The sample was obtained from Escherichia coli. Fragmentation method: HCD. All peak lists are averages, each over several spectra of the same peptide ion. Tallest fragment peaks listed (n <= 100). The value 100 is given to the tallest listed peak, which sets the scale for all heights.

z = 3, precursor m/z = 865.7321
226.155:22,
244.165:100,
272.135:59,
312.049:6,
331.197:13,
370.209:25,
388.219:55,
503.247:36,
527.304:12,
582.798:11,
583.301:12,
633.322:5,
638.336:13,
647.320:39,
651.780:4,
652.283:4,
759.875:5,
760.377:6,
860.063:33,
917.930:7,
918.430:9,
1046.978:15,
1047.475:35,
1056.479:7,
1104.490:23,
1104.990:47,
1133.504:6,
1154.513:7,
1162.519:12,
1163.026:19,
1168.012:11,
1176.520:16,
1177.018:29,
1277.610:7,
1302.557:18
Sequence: RDVRPPAGWEEPGASNNSGDN[Deamidated]GSPK (90%)
Elemental formula: C107H163N35O41 | Explained intensity: 91% | Cleavages seen: 9 of 24 | From protein: ATP-dependent zinc metalloprotease FtsH (ftsH, P0AAI3) | Position in protein: 596-620 | Species: Escherichia coli | Residues whose order the peaks leave open: R1-D2, V3-R4, P5-E10, P12-A14, S15-D20, P24-K25
What each peak is: y2 at 244.17, b2 at 272.14, y4 at 388.22, b21^2 iso1 at 1104.99, b11^2 at 647.32, y5 at 503.25, b20^2 iso1 at 1047.48, parent-17^3 at 860.06, b23^2 iso1 at 1177.02, y4-18 at 370.21, b21^2 at 1104.49, y2-18 at 226.16, y23^2 iso1 at 1163.03, y14 at 1302.56, b23^2 at 1176.52, b20^2 at 1046.98, y3 at 331.20, b4 at 527.30, b10^2 iso1 at 583.30, y23^2 at 1162.52, b23-17^2 at 1168.01, b10^2 at 582.80, b14^2 iso1 at 760.38, b14^2 at 759.88, y14^2 iso1 at 652.28, y14^2 at 651.78